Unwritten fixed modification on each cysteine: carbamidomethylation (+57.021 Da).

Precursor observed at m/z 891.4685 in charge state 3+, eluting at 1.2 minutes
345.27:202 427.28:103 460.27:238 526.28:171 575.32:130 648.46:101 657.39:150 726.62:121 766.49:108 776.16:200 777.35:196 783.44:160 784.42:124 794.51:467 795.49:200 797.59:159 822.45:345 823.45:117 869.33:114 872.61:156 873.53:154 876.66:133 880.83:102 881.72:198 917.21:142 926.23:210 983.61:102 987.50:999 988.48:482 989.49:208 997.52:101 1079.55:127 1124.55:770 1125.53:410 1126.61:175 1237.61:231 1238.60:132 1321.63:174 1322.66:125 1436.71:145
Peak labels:
m/z 797.59: b(15)(2+)
m/z 822.45: y(7)
m/z 823.45: y(7) 13C
m/z 876.66: b(17)(2+)
m/z 917.21: b(18)-18(2+)
m/z 926.23: b(18)(2+)
m/z 983.61: b(19)(2+) or b(10)-18
m/z 1079.55: y(10)
Peptide candidates:
- IIAHVDGVPVLTSQYGTVN(deam)GQYALR [45%]
- IIAHVDGVPVLTSQYGTVNGQ(deam)YALR [5%]
Measured neutral mass: 2671.384 Da

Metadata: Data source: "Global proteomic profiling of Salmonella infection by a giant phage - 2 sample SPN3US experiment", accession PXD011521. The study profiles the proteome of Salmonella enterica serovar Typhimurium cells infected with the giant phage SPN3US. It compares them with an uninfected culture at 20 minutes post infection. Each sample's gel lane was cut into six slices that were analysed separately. Digestion of the proteins employed trypsin. Which instrument? LTQ Orbitrap Velos. Low-resolution MS/MS; allow 0.5 m/z on fragment masses.